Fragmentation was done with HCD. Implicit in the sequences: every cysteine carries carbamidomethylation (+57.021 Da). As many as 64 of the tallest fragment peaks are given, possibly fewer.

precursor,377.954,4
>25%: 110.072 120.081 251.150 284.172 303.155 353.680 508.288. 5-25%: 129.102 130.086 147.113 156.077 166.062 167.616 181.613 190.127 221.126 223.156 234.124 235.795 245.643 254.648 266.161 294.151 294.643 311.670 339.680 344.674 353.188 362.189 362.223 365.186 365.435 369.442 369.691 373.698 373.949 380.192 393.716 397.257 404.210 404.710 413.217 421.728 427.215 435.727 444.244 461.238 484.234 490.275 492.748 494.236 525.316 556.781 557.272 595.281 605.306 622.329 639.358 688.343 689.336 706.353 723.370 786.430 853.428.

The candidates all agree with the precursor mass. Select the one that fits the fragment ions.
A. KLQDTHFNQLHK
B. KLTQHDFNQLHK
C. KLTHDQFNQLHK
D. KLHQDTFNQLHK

D fits best. Compare the matched b and y ions: 12 for A, 12 for B, 12 for C and 16 for D.

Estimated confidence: 0.99
Ion assignments:
mz,ion
110.072,H immonium
120.081,F immonium
129.102,y1-H2O
130.086,y1-NH3
147.113,y1
181.613,b3-NH3++
190.127,b3++
223.156,internal LH-CO
245.643,b4-NH3++
251.150,internal LH
254.648,y4-NH3++
266.161,y2-H2O
284.172,y2
303.155,b5-NH3++
311.670,b5++
353.188,b6-H2O++
353.680,b6-NH3++
362.189,b6++
362.223,b3-NH3
373.698,precursor-NH3++++
373.949,precursor-NH3++++ M+1
393.716,y6++
397.257,y3
427.215,b7-NH3++
435.727,b7++
444.244,y7++
484.234,b8-NH3++
490.275,b4-NH3
492.748,b8++
494.236,internal LHQD
508.288,y4-NH3
525.316,y4
556.781,b9++
557.272,y9-NH3++
605.306,b5-NH3
622.329,b5
639.358,y5
706.353,b6-NH3
723.370,b6
786.430,y6
853.428,b7-NH3